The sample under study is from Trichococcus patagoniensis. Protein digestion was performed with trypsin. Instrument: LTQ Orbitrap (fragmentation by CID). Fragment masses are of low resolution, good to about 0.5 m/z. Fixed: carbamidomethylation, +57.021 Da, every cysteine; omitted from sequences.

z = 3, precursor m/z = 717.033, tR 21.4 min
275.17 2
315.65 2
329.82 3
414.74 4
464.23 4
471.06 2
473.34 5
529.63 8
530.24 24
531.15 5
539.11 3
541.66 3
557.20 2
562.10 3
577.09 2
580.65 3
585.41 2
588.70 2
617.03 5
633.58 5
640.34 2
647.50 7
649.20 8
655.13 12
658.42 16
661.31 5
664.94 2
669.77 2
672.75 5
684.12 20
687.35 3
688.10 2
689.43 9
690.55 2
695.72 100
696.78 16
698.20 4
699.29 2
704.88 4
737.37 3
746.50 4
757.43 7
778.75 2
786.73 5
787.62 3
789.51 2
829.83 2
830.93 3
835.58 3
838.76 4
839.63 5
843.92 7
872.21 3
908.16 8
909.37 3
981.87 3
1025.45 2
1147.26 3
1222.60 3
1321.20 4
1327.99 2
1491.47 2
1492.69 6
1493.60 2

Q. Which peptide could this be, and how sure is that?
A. VSM(ox)ENGMKTVEVAVKGPGSGR - 99%

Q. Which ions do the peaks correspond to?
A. y7++ (329.82) | y9++ (414.74) | y10++ (464.23) | y5 (473.34) | y6 (530.24) | y6 iso1 (531.15) | b5 (577.09) | y19-H2O+++ (649.20) | y19+++ (655.13) | y7 (658.42) | b12++ (661.31) | y20+++ or y14-H2O++ (684.12) | b14++ (746.50) | y8 (757.43) | y17++ (843.92) | y20++ (1025.45) | b11 (1222.60)